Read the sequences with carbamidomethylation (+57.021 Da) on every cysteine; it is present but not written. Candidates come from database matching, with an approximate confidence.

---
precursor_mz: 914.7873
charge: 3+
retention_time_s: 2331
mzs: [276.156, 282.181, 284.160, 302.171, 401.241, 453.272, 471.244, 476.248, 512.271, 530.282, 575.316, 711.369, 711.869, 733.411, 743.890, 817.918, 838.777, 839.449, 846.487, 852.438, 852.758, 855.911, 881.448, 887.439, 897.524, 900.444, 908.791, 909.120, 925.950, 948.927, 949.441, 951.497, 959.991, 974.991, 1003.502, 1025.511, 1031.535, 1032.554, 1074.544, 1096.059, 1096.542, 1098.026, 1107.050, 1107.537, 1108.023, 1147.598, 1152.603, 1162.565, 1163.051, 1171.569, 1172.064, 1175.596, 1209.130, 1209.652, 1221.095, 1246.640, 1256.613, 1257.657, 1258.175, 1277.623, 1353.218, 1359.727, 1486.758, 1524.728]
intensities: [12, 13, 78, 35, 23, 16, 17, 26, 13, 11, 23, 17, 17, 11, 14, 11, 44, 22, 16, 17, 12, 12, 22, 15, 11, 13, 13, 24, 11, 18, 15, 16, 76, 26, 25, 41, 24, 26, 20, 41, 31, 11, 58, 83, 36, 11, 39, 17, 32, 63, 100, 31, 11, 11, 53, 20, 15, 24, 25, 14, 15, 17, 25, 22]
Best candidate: not identified

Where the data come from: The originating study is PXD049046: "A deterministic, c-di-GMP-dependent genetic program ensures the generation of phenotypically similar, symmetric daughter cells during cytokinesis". Source organism: Myxococcus xanthus. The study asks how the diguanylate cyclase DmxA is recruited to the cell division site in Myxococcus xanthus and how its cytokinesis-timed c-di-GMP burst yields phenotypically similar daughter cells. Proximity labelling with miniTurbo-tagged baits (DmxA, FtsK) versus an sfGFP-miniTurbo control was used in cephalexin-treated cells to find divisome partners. Recorded for this sample: material: cells; treatment: biotin 100 µM and cephalexin 35 µg/ml; time: 4 h; medium: 1% CTT liquid medium; extract: streptavidin enrichment of biotinylated proteins, on-bead tryptic digest. The digesting enzyme was trypsin. Fragmentation: HCD; instrument: Orbitrap Exploris 480.